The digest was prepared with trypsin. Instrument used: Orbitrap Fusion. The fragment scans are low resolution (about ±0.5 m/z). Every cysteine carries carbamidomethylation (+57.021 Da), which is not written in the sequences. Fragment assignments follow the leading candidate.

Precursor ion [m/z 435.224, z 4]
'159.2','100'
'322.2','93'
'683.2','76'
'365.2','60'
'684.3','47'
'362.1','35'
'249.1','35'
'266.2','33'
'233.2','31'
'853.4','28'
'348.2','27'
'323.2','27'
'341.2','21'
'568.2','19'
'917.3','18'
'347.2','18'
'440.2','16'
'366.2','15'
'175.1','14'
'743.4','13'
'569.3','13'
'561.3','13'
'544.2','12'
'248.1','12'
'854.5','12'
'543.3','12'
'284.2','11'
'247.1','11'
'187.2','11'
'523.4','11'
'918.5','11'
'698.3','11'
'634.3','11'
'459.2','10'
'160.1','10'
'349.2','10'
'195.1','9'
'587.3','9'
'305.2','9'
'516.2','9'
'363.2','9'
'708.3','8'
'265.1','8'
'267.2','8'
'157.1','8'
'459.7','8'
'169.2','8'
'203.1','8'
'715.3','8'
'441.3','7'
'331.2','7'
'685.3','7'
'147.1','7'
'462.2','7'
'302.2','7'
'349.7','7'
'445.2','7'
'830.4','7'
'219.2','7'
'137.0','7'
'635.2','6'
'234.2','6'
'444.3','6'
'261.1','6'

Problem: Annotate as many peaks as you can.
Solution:
mz,ion
365.2,b3
249.1,b2-NH3
266.2,b2
348.2,b3-NH3
341.2,y3
917.3,y8
347.2,b3-H2O
440.2,y4
366.2,b3 13C
561.3,b5
544.2,b5-NH3
248.1,b2-H2O
543.3,b5-H2O
284.2,y2
918.5,y8 13C
698.3,y6-NH3
459.2,y8++
587.3,y5
516.2,y9++
708.3,b6
715.3,y6
147.1,y1
462.2,b4
445.2,b4-NH3
830.4,y7
444.3,b4-H2O

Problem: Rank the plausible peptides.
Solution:
1) QHVPVFISDQM(ox)VGHK (99%)

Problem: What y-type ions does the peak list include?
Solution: y1, y2, y3, y4, y5, y6, y7, y8 and y9.

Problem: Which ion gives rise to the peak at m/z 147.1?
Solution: m/z 147.1 is assigned as y1, that is, the last residue (K), charge 1+.